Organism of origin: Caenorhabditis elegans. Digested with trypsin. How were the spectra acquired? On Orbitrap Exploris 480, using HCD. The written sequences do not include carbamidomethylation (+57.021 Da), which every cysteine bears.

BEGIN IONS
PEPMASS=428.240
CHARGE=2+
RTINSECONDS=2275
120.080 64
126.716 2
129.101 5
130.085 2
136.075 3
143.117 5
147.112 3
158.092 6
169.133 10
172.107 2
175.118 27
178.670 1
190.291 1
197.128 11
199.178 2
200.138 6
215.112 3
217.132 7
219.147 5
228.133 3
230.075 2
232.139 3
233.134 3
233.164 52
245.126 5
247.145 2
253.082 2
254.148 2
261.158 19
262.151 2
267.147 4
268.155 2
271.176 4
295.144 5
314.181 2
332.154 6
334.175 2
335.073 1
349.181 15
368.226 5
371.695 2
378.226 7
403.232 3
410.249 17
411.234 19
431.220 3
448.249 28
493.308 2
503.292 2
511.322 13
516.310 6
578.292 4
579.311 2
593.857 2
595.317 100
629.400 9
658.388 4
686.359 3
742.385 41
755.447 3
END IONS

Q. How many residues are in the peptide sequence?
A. It contains 7 residues.

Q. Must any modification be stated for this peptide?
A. No reportable modification.

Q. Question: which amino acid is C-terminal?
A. Arginine [R].

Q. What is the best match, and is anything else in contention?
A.
- IFFVSSR, almost certain

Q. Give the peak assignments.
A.
120.080: imm(F)
158.092: y1-NH3
175.118: y1
219.147: FV-CO internal
233.164: a2
245.126: y2-NH3
247.145: FV internal
261.158: b2
262.151: y2
267.147: FF-CO internal
295.144: FF internal
332.154: y3-NH3
334.175: FVS internal
349.181: y3
371.695: y6^2+
431.220: y4-NH3
448.249: y4
578.292: y5-NH3
595.317: y5
742.385: y6